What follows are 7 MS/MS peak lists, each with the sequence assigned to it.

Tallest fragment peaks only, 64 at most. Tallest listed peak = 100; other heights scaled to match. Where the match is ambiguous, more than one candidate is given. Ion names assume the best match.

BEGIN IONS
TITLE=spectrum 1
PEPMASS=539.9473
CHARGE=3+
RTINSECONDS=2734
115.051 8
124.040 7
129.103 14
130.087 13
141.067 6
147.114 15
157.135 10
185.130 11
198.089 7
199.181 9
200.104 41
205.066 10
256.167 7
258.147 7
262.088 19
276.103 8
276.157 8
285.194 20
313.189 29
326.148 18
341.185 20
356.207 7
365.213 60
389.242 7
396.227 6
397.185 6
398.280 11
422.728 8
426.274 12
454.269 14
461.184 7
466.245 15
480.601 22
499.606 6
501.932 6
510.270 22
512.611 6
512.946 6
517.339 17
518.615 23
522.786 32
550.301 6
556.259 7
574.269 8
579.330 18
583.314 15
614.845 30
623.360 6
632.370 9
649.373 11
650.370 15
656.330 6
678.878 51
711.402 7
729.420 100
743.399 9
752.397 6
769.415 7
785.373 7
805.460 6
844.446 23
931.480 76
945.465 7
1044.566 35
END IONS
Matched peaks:
147.11,y1+ +K
276.16,y2+ +E
389.24,y3+ +I
517.34,y4+ +K
632.37,y5+ +D
729.42,y6+ +P
365.21,y6++
844.45,y7+ +D
422.73,y7++
931.48,y8+ +S
466.25,y8++
1044.57,y9+ +L
522.79,y9++
579.33,y10++ +L
614.85,y11++ +A
650.37,y12++ +A
678.88,y13++ +G
752.40,y14++ +M(ox)
501.93,y14+++
115.05,b2+ +GG
262.09,b3+ +M(ox)
461.18,b6+ +GAA
574.27,b7+ +L
129.10,y1-H2O+
130.09,y1-NH3+
258.15,y2-H2O+
711.40,y6-H2O+
356.21,y6-H2O++
198.09,b3-CH4SO+
326.15,b5-CH4SO+
397.19,b6-CH4SO+
510.27,b7-CH4SO+
556.26,b7-H2O+
623.36,b8-CH4SO+
518.62,precursor-CH4SO+++
157.14,internal AL-CO
185.13,internal AL
200.10,internal GAA
205.07,internal GM(ox)
256.17,internal AAL
276.10,internal M(ox)GA
313.19,internal GAAL
341.19,internal PDK
454.27,internal PDKI
583.31,internal PDKIE
Call: GGM(ox)GAALLSDPDKIEK
Reliability: 0.99
Monoisotopic mass: 1616.8080 Da | Protein's organism: Homo sapiens | Stretches of unproven order: none

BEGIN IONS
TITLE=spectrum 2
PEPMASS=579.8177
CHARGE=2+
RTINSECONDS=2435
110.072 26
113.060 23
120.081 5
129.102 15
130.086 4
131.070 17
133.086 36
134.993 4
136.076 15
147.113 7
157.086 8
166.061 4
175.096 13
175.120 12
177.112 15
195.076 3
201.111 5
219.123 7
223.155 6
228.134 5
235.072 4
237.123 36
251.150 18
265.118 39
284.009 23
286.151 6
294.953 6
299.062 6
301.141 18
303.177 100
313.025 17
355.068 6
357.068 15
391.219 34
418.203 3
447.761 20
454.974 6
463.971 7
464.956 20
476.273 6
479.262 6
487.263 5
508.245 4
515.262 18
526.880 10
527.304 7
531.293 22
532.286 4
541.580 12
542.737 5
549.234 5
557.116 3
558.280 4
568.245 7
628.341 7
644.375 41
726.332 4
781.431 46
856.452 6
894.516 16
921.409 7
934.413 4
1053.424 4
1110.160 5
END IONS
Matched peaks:
175.12,y1+ +R
303.18,y2+ +Q
418.20,y3+ +D
531.29,y4+ +I
644.38,y5+ +I
781.43,y6+ +H
391.22,y6++
894.52,y7+ +I
447.76,y7++
265.12,b2+ +TY
515.26,b4+ +IH
628.34,b5+ +I
856.45,b7+ +ID
286.15,y2-NH3+
237.12,a2+
487.26,a4+
223.16,internal IH-CO
251.15,internal IH
479.26,internal HIID
110.07,Imm-H
136.08,Imm-Y
Call: TYIHIIDQR
Reliability: 0.99
Monoisotopic mass: 1157.6193 Da | Protein's organism: Homo sapiens | Stretches of unproven order: T1-Y2

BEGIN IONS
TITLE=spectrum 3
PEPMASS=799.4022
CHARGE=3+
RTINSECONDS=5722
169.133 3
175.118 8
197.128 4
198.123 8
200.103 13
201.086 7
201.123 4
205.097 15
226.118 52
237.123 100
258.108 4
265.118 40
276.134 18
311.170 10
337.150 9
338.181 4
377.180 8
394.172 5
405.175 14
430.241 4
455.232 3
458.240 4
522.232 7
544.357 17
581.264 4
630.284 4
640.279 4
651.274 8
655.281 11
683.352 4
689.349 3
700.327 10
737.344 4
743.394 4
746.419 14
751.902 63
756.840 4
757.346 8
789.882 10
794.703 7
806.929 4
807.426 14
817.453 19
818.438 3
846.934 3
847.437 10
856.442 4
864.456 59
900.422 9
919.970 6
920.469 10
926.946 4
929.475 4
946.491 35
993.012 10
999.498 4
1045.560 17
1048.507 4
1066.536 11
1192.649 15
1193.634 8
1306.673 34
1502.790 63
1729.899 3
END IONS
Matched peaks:
544.36,y4+
746.42,y6+ +SD
817.45,y7+ +A
946.49,y8+ +E
1045.56,y9+ +V
1192.65,y10+ +F
1306.67,y11+ +N
1502.79,y13+ +PV
751.90,y13++
864.46,y15++ +PQ
993.01,y18++ +GAE
1066.54,y19++ +F
265.12,b2+ +TY
929.48,y8-NH3+
743.39,y13-NH3++
806.93,y14-H2O++
807.43,y14-NH3++
919.97,y16-H2O++
920.47,y16-NH3++
394.17,b3-H2O+
522.23,b5-H2O+
651.27,b6-H2O+
237.12,a2+
169.13,internal PV-CO
197.13,internal PV
198.12,internal PQ-CO
201.09,internal AE
205.10,internal FG
226.12,internal PQ
258.11,internal GAE
276.13,internal FGA
311.17,internal PVN
405.18,internal FGAE
458.24,internal PVNF
683.35,internal PQPVNF
Call: TYFGAEPQPVNFVEASDQIRK
Reliability: 0.99
Monoisotopic mass: 2395.1808 Da | Protein's organism: Homo sapiens | Stretches of unproven order: T1-Y2, G4-E6, P7-Q8, P9-V10, S16-D17, Q18-K21

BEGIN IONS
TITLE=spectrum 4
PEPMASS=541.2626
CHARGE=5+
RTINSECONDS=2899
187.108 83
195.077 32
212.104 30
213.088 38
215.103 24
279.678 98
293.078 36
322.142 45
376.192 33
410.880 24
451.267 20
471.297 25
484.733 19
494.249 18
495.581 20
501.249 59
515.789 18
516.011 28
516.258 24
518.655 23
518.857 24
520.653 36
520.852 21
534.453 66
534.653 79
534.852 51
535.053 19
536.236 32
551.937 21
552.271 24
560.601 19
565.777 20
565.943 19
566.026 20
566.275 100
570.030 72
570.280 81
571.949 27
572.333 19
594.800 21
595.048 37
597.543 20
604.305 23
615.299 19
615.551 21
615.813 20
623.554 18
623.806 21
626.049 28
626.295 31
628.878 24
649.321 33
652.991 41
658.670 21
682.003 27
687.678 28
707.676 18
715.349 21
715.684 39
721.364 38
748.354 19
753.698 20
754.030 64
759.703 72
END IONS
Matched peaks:
279.68,y4++
615.81,y9++
410.88,y9+++
571.95,y13+++
658.67,y15+++ +FL
687.68,y16+++ +S
721.36,y17+++ +T
759.70,y18+++ +D
212.10,b2+ +NP
195.08,b2-NH3+
Call: NPDVDTSFLPDRDREEEENRLR
Reliability: 0.90
Monoisotopic mass: 2701.2692 Da | Stretches of unproven order: N1-P2, D3-V4, F8-L9, P10-D13, R14-E18, N19-R22

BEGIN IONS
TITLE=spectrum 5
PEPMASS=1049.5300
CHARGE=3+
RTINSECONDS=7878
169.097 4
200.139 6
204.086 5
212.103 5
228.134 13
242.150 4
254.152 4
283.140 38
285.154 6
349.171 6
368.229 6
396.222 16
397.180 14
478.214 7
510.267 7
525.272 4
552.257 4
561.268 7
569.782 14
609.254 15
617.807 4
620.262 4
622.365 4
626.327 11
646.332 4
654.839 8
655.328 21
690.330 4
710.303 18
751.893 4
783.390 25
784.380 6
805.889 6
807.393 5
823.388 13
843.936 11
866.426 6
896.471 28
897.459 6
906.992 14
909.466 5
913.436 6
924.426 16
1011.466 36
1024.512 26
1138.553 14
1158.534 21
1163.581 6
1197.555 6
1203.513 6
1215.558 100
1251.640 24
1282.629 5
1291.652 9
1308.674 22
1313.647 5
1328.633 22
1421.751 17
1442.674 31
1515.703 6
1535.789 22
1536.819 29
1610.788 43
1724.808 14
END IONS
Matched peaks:
349.17,y3+ +SDK
478.21,y4+ +E
609.25,y5+ +M
710.30,y6+ +T
823.39,y7+ +L
924.43,y8+ +T
1011.47,y9+ +S
1158.53,y10+ +F
1215.56,y11+ +G
1328.63,y12+ +I
1442.67,y13+ +N
1610.79,y15+ +PA
805.89,y15++
1724.81,y16+ +N
655.33,b5+
783.39,b6+ +Q
896.47,b7+ +L
1024.51,b8+ +Q
1138.55,b9+ +N
569.78,b9++
1251.64,b10+ +L
626.33,b10++
1308.67,b11+ +G
654.84,b11++
1421.75,b12+ +I
1535.79,b13+ +N
909.47,b16++ +PAN
1197.56,y11-H2O+
561.27,b9-NH3++
617.81,b10-NH3++
1291.65,b11-NH3+
646.33,b11-NH3++
843.94,b15-NH3++
169.10,internal PA
200.14,internal NL-CO
212.10,internal NP
228.13,internal NL
242.15,internal LQ
283.14,internal NPA
285.15,internal NLG
396.22,internal INPA
397.18,internal NPAN
Call: FQEHLQLQNLGINPANIGFSTLTMESDK selected as M+1
Reliability: 0.90
Monoisotopic mass: 3144.5550 Da | Protein's organism: Homo sapiens | Stretches of unproven order: F1-L5, P14-A15, S26-K28

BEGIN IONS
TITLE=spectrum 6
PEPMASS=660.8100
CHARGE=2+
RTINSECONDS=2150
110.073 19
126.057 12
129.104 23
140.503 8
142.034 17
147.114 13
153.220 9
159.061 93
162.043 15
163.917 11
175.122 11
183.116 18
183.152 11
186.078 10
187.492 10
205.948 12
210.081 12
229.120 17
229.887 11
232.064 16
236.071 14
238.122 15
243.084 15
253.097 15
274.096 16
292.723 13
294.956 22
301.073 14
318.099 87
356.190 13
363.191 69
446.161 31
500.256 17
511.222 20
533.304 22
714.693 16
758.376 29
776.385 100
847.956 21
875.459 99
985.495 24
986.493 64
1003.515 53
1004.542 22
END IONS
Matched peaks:
147.11,y1+ +K
363.19,y3+ +SE
533.30,y5+ +GL
776.39,y7+ +EN
875.46,y8+ +V
1003.52,y9+ +Q
129.10,y1-H2O+
758.38,y7-H2O+
986.49,y9-NH3+
Call: (ac)-M(ox)QQVENGLSEK
Reliability: 0.99
Monoisotopic mass: 1319.6027 Da | Protein's organism: Homo sapiens | Stretches of unproven order: M1-Q2, E5-N6, G7-L8, S9-E10

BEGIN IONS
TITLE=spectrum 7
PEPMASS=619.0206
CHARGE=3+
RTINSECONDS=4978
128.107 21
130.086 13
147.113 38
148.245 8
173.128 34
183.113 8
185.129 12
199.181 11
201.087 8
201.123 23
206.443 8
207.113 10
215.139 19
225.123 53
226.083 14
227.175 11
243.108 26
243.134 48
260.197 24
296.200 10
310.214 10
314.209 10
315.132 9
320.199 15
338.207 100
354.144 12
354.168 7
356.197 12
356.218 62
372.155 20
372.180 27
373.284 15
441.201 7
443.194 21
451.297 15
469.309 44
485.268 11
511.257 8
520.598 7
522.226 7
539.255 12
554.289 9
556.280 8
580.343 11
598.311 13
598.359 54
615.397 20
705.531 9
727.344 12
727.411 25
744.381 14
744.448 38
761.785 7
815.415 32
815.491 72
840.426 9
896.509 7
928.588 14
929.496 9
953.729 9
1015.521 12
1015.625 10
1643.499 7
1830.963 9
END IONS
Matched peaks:
147.11,y1+ +K
260.20,y2+ +L
373.28,y3+ +L
243.13,b2+ +(ac)-LS
356.22,b3+ +L
130.09,y1-NH3+
598.36,y5-NH3+
225.12,b2-H2O+
338.21,b3-H2O+
451.30,b4-H2O+
128.11,a1+
215.14,a2+
173.13,internal SL-CO
183.11,internal SL-H2O
185.13,internal LA
199.18,internal LL-CO
201.09,internal AE
201.12,internal SL
227.18,internal LL
243.11,internal NQ
296.20,internal SLL-H2O
314.21,internal SLL
315.13,internal AEN
354.14,internal ENQ-H2O
354.17,internal LEE-H2O
372.16,internal ENQ
372.18,internal LEE
Call: (ac)-LSLLEELSLAENQLLK
Reliability: 0.90
Monoisotopic mass: 1854.0350 Da | Protein's organism: Homo sapiens | Stretches of unproven order: L1-S2, L4-Q13

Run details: Organism of origin: Homo sapiens. Enzyme: trypsin. Fragmentation technique: HCD.